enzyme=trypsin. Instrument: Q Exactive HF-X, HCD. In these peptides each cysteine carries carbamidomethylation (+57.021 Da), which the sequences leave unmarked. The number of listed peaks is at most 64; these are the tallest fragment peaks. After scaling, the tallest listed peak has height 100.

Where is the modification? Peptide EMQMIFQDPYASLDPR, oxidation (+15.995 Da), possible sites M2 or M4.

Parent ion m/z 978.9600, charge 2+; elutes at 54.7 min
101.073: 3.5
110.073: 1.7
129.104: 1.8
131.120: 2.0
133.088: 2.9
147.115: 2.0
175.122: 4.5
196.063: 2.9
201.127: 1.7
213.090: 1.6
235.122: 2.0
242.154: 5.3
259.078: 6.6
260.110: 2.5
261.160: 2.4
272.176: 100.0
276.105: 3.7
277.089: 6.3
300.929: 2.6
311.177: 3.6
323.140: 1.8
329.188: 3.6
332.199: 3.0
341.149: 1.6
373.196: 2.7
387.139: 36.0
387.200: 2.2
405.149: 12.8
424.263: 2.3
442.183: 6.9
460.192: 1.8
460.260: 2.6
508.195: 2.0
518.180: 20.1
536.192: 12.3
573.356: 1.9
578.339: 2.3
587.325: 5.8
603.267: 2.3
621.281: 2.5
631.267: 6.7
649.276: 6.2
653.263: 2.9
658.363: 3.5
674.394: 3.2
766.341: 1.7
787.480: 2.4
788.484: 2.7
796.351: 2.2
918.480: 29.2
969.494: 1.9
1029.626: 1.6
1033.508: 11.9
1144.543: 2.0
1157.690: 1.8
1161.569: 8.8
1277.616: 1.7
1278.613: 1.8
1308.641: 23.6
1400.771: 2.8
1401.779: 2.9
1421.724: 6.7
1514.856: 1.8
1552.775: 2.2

The observation of b2 at 277.089, b3 at 405.149 and y13 at 1552.775 is consistent with M2 and inconsistent with M4. The answer is M2, corresponding to EM[Oxidation]QMIFQDPYASLDPR.

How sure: confident
Peak annotations: 272.176 y2 | 387.139 b3-H2O | 918.480 y8 | 1308.641 y11 | 518.180 b4-H2O | 405.149 b3 | 536.192 b4 | 1033.508 y9 | 1161.569 y10 | 631.267 b5-H2O | 1421.724 y12 | 259.078 b2-H2O | 277.089 b2 | 649.276 b5 | 587.325 y5 | 175.122 y1 | 276.105 internal M[Oxidation]Q | 658.363 y6 | 101.073 imm(Q) | 373.196 internal QMI | 621.281 a5 | 260.110 internal QM | 1552.775 y13 | 796.351 b6 | 387.200 y3 | 508.195 a4 | 1144.543 y10-NH3 | 201.127 internal SL | 213.090 b2-CH4SO | 341.149 b3-CH4SO
Probable co-eluting peptide: LQSLLDQQQILTLQANK/2 at m/z 977.57, with 147.115 y1 | 242.154 b2 | 261.160 y2 | 329.188 b3 | 332.199 y3 | 460.260 y4 | 674.394 y6 | 787.480 y7